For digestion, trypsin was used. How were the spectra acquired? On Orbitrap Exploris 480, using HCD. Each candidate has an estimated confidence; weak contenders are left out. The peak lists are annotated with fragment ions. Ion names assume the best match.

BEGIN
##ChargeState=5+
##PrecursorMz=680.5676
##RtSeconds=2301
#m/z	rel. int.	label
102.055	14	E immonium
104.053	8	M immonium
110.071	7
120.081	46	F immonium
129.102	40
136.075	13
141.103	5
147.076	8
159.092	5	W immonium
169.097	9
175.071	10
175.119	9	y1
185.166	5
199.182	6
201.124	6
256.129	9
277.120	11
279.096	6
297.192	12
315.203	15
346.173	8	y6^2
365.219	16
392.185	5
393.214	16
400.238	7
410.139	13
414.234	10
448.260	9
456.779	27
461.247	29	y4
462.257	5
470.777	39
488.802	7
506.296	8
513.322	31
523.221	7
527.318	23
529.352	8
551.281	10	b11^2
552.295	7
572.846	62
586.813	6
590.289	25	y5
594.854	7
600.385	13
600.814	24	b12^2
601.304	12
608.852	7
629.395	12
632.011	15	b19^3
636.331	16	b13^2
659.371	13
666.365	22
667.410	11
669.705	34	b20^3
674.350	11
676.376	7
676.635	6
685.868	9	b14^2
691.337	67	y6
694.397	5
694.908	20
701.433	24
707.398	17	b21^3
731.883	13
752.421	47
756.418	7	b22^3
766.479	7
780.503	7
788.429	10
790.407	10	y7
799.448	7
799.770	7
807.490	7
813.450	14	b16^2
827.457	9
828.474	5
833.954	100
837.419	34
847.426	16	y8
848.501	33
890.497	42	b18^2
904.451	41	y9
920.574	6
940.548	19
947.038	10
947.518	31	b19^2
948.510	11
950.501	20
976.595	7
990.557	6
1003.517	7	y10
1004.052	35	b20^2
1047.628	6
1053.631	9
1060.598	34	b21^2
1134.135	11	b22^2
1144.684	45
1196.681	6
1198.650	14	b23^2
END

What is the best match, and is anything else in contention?
MGKGKGAVEGWVAVVRPGNILFEVGGVTESQAR - near certain, 99%
Probably co-isolated: SSVKKEPALIYDMLPAKFTALQLR [z=4] - b2 175.071, y5 600.385, b6 659.371, y6 701.433, y7 848.501, b9 940.548, y8 976.595, y9 1047.628, b10 1053.631, y10 1144.684